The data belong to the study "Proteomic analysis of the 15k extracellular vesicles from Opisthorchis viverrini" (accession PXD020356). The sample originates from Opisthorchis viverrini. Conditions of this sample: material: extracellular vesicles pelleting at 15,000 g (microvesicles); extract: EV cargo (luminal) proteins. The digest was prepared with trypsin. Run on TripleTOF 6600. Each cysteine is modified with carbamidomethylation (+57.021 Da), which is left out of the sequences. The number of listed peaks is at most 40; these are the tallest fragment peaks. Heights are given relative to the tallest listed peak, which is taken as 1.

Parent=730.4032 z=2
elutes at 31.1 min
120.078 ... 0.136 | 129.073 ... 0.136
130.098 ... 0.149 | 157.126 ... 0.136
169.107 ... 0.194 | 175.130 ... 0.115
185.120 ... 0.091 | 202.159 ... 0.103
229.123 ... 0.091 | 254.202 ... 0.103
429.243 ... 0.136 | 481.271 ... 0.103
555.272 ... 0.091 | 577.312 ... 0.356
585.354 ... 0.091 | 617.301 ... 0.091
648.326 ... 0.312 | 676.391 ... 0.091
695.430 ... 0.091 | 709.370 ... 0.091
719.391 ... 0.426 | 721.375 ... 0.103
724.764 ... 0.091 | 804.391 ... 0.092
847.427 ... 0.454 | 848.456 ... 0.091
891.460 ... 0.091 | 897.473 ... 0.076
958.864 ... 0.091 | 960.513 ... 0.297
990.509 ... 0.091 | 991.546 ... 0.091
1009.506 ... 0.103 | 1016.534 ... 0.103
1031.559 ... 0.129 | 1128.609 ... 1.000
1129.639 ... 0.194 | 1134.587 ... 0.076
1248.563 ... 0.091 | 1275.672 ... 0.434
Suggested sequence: IAFPAIQAAPSFAR
Posterior probability: 0.99
Alternatives: -
PTMs: none; Monoisotopic mass: 1458.7983 Da; Cleavages seen: 7 of 13; Protein match: Tryptophan--tRNA ligase (X801_10192, A0A1S8WHU1); Order not shown by the fragments: I1-A2, P10-R14
Peak annotations:
120.078 ... 0.136 Imm-F | 129.073 ... 0.136 unassigned
130.098 ... 0.149 unassigned | 157.126 ... 0.136 unassigned
169.107 ... 0.194 unassigned | 175.130 ... 0.115 unassigned
185.120 ... 0.091 unassigned | 202.159 ... 0.103 unassigned
229.123 ... 0.091 unassigned | 254.202 ... 0.103 unassigned
429.243 ... 0.136 b4 | 481.271 ... 0.103 int PAIQA
555.272 ... 0.091 unassigned | 577.312 ... 0.356 y5
585.354 ... 0.091 unassigned | 617.301 ... 0.091 unassigned
648.326 ... 0.312 unassigned | 676.391 ... 0.091 unassigned
695.430 ... 0.091 unassigned | 709.370 ... 0.091 unassigned
719.391 ... 0.426 y7 | 721.375 ... 0.103 unassigned
724.764 ... 0.091 unassigned | 804.391 ... 0.092 unassigned
847.427 ... 0.454 y8 | 848.456 ... 0.091 unassigned
891.460 ... 0.091 unassigned | 897.473 ... 0.076 unassigned
958.864 ... 0.091 unassigned | 960.513 ... 0.297 y9
990.509 ... 0.091 unassigned | 991.546 ... 0.091 unassigned
1009.506 ... 0.103 unassigned | 1016.534 ... 0.103 unassigned
1031.559 ... 0.129 y10 | 1128.609 ... 1.000 y11
1129.639 ... 0.194 unassigned | 1134.587 ... 0.076 unassigned
1248.563 ... 0.091 unassigned | 1275.672 ... 0.434 y12